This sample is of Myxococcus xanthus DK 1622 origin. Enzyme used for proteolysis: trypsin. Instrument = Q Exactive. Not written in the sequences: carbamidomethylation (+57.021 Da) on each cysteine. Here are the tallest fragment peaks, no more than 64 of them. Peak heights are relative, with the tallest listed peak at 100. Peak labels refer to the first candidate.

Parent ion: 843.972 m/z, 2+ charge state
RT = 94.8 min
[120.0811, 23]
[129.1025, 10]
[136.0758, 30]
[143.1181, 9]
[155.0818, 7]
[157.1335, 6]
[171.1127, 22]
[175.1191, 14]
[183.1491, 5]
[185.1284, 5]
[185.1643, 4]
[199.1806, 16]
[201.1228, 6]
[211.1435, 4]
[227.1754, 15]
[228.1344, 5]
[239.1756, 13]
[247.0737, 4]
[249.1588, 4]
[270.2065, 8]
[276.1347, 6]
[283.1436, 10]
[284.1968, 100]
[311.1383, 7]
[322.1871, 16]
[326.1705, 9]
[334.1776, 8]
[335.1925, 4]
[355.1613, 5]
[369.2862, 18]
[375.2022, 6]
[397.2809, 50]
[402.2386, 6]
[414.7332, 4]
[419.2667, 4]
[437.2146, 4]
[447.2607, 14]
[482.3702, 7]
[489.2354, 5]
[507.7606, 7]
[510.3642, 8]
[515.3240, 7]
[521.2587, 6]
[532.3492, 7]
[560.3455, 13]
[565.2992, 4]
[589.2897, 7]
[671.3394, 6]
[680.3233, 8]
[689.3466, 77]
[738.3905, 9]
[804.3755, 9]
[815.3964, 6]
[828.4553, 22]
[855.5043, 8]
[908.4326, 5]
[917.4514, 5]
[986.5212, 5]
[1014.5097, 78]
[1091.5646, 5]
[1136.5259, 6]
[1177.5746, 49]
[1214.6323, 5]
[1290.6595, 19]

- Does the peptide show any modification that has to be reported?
  No modification to report.

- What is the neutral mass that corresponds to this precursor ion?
  By the relation M = (m/z − 1.00728) × 2, M is 1685.929 Da.

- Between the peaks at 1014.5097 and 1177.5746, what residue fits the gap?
  The separation is 163.0649, consistent with tyrosine (Y) at residue mass 163.0633.

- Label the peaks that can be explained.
  335.1925 y3, 521.2587 y5, 689.3466 y7, 804.3755 y8, 917.4514 y9, 1014.5097 y10, 507.7606 y10++, 1177.5746 y11, 589.2897 y11++, 1290.6595 y12, 171.1127 b2, 284.1968 b3, 397.2809 b4, 510.3642 b5, 129.1025 y1-H2O, 671.3394 y7-H2O, 143.1181 a2, 369.2862 a4, 482.3702 a5, 183.1491 int. PL-CO, 199.1806 int. LL-CO, 211.1435 int. PL, 227.1754 int. LL, 326.1705 int. PLD, 355.1613 int. DPAA, 489.2354 int. YPLD, 565.2992 int. PLDPAA, 136.0758 imm Y

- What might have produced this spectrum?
  GLLIIYPLDPAADTSK, probability 99%